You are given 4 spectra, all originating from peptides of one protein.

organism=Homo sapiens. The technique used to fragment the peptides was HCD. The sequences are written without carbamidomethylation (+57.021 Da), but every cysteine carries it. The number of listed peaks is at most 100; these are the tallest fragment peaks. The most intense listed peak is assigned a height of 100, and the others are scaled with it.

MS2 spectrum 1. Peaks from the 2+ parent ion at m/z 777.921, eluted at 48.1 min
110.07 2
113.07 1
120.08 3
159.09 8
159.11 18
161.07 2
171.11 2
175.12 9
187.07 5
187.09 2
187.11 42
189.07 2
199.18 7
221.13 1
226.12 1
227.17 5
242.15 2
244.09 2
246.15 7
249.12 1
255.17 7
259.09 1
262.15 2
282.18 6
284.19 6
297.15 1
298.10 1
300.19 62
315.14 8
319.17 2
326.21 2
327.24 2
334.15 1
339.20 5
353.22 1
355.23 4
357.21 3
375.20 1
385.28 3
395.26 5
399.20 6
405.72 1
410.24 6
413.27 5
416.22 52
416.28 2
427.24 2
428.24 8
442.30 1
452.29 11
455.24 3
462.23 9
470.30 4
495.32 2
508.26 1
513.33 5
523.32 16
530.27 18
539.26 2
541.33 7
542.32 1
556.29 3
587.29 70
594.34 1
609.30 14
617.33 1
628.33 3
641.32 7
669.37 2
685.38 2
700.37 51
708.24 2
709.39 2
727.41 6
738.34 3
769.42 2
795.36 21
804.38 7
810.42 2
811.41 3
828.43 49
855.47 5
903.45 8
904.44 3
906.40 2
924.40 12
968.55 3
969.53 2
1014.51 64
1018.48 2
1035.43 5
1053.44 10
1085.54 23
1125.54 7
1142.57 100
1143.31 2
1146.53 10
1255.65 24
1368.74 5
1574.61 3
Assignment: SVLLGAWQLGNPGSR
Chance of being right: 99%
Alternative assignments: -
Explained peaks: immonium W = 159.09, a2 = 159.11, internal-LG = 171.11, y1 = 175.12, b2 = 187.11, internal-LL-CO = 199.18, internal-LL = 227.17, internal-QL = 242.15, y2 = 262.15, b3-H2O = 282.18, internal-LLG = 284.19, b3 = 300.19, internal-WQ = 315.14, y3 = 319.17, internal-LLGA = 355.23, a4 = 385.28, b4-H2O = 395.26, y4-NH3 = 399.20, y8-H2O^2 = 405.72, b4 = 413.27, y4 = 416.22, a5 = 442.30, b5-H2O = 452.29, b5 = 470.30, b6-H2O = 523.32, y5 = 530.27, b6 = 541.33, y6 = 587.29, y12^2 = 628.33, y7 = 700.37, b7 = 727.41, y8-H2O = 810.42, y8-NH3 = 811.41, y8 = 828.43, b8 = 855.47, b9 = 968.55, y9 = 1014.51, y10 = 1085.54, y11-NH3 = 1125.54, y11 = 1142.57, y12 = 1255.65, y13 = 1368.74

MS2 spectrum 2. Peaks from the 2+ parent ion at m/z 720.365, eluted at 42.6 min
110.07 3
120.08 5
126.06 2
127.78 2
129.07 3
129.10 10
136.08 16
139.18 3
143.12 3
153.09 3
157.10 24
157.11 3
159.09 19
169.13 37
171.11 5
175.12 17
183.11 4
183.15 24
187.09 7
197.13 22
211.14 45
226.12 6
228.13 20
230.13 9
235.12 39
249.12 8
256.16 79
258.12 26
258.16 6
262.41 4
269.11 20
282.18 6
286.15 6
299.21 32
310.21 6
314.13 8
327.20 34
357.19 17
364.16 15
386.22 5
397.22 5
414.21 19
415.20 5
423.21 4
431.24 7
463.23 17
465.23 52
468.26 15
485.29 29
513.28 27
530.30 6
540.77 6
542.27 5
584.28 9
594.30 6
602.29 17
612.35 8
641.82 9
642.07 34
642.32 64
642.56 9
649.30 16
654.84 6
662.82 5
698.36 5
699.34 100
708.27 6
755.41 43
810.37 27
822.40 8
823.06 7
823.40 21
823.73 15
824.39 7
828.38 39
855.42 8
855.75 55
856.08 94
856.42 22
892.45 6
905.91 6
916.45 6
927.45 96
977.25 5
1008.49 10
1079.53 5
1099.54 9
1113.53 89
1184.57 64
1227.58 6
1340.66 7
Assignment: VGVAWVEPHPVYS
Chance of being right: 99%
Alternative assignments: -
Explained peaks: immonium H = 110.07, a2 = 129.10, immonium Y = 136.08, internal-VA-CO = 143.12, b2 = 157.10, immonium W = 159.09, internal-PV-CO = 169.13, internal-VA = 171.11, internal-PV = 197.13, internal-GVA = 228.13, internal-AW-CO = 230.13, internal-PH = 235.12, b3 = 256.16, internal-AW = 258.12, internal-WV-CO = 258.16, y2 = 269.11, internal-WV = 286.15, a4 = 299.21, b4 = 327.20, internal-EPH = 364.16, internal-GVAW = 414.21, internal-PHPV = 431.24, internal-VEPH = 463.23, y4 = 465.23, a5 = 485.29, b5 = 513.28, y5-H2O = 584.28, internal-PHPVY = 594.30, y5 = 602.29, b6 = 612.35, y11^2 = 642.32, y6 = 699.34, y7-H2O = 810.37, y7 = 828.38, y8 = 927.45, y9 = 1113.53, y10 = 1184.57, y12 = 1340.66

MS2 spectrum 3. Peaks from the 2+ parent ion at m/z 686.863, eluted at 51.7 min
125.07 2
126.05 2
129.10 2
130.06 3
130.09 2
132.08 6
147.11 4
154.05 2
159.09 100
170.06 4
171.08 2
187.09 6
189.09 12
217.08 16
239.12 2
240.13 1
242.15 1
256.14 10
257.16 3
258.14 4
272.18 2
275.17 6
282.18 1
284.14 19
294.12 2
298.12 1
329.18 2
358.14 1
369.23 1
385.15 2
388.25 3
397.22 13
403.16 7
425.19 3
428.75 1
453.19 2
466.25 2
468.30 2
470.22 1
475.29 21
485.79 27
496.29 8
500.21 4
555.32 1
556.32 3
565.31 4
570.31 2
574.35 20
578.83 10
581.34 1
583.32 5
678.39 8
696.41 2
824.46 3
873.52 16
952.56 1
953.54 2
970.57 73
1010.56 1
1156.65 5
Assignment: SEWPWIVSIQK
Chance of being right: 99%
Alternative assignments: -
Explained peaks: y1-H2O = 129.10, y1-NH3 = 130.09, y1 = 147.11, immonium W = 159.09, a2 = 189.09, b2 = 217.08, internal-IQ = 242.15, internal-WP-CO = 256.14, y2-NH3 = 258.14, y2 = 275.17, internal-WP = 284.14, internal-SIQ = 329.18, b3-H2O = 385.15, y3 = 388.25, internal-PWI = 397.22, b3 = 403.16, y7-NH3^2 = 428.75, internal-WPW = 470.22, y4 = 475.29, y8^2 = 485.79, internal-PWIV = 496.29, b4 = 500.21, y9-NH3^2 = 570.31, y5 = 574.35, y9^2 = 578.83, internal-PWIVS = 583.32, internal-PWIVSI = 696.41, y7 = 873.52, y8-H2O = 952.56, y8-NH3 = 953.54, y8 = 970.57, y9 = 1156.65

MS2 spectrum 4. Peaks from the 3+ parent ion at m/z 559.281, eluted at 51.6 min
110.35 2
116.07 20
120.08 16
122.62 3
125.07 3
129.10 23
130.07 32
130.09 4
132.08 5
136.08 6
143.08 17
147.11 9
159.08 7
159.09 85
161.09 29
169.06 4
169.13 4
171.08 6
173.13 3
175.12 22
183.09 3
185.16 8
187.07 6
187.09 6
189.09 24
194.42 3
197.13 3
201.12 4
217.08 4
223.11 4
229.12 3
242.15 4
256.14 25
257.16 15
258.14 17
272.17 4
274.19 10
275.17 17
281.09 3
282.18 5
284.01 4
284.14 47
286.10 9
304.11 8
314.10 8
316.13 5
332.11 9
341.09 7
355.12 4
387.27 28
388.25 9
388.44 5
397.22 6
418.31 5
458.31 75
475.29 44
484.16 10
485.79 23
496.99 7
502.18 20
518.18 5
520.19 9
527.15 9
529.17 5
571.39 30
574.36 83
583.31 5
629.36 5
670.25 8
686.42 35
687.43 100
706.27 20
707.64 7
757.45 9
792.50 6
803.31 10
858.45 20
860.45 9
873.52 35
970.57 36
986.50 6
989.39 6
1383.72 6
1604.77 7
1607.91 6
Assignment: STDSEWPWIVSIQK
Chance of being right: 99%
Alternative assignments: -
Explained peaks: y1-H2O = 129.10, y1-NH3 = 130.09, y1 = 147.11, immonium W = 159.09, a2 = 161.09, b2-H2O = 171.08, internal-SI-CO = 173.13, b2 = 189.09, internal-SI = 201.12, internal-TD = 217.08, internal-IQ = 242.15, internal-WP-CO = 256.14, y2-H2O = 257.16, y2-NH3 = 258.14, y2 = 275.17, internal-WP = 284.14, b3-H2O = 286.10, b3 = 304.11, internal-DSE-H2O = 314.10, internal-EW = 316.13, internal-DSE = 332.11, y3 = 388.25, y4 = 475.29, y8^2 = 485.79, b5-H2O = 502.18, internal-DSEW = 518.18, b5 = 520.19, y5 = 574.36, y6 = 687.43, b6 = 706.27, b7 = 803.31, y7 = 873.52, y8 = 970.57, b8 = 989.39

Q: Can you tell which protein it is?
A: Brain-specific serine protease 4 (PRSS22, Q9GZN4).

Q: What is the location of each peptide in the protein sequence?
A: STDSEWPWIVSIQK (56-69), SEWPWIVSIQK (59-69), SVLLGAWQLGNPGSR (103-117), VGVAWVEPHPVYS (121-133).

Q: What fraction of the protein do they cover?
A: 13% of the sequence (42 out of 317 residues).